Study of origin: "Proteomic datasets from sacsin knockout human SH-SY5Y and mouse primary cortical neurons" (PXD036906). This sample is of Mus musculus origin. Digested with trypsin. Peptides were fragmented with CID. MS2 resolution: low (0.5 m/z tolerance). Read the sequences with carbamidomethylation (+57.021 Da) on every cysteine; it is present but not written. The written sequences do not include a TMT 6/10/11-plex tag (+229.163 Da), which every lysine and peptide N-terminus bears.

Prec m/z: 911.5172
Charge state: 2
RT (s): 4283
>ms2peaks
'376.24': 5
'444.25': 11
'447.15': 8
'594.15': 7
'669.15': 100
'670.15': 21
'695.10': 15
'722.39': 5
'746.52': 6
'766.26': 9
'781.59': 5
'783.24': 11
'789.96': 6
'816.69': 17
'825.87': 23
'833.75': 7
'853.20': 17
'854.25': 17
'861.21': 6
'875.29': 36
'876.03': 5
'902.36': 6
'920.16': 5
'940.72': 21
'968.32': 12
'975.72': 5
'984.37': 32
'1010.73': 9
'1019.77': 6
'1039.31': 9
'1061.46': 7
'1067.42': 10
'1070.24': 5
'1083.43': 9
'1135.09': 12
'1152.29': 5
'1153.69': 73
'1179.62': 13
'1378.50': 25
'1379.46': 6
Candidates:
#1 TLPEIAPSDPVQIGR (confidence 0.90)
Chemical formula: C78[13C]4H137N20[15N]O25; Precursor error: -0.0 ppm; Cleavages seen: 5 of 14; Organism: Mus musculus; Precursor neutral mass: 1821.020 Da
Peak assignments: 669.15 [y6]; 968.32 [y9 +PSD]; 1039.31 [y10 +A]; 1152.29 [y11 +I]; 1378.50 [y13 +PE]; 444.25 [b2 +TL]; 670.15 [b4 +PE]; 783.24 [b5 +I]; 853.20 [y8-H2O]; 766.26 [b5-NH3 or y7-H2O]; 854.25 [b6 or y8-NH3]; 902.36 [precursor-H2O^2]; 1379.46 [y13 iso1]